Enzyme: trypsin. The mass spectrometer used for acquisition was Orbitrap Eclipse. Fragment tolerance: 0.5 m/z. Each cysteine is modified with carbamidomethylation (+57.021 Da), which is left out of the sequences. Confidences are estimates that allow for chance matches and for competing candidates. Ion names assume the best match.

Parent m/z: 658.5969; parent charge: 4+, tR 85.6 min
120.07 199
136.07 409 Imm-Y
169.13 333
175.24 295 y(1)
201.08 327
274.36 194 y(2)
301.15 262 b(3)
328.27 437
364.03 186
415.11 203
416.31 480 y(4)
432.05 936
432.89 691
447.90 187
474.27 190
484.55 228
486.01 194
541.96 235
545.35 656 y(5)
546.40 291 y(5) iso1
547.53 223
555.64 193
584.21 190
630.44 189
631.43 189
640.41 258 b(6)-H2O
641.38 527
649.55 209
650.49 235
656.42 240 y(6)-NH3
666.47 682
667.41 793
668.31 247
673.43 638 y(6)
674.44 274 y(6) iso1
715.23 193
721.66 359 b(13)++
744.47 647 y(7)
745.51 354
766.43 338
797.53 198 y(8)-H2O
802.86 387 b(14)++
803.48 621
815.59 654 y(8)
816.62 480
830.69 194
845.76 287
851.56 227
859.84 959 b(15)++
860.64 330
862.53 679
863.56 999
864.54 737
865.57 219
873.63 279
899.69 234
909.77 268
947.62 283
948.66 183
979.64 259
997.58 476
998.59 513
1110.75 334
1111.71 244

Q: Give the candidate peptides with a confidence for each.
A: GDQLDEKEKVVAEYLVAAQEAAVR (99%)

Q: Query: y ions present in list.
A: y1, y2, y4, y5, y6, y7 and y8.

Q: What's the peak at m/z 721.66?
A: m/z 721.66 is due to b(13)++, that is, the first 13 residues (GDQLDEKEKVVAE), charge 2+.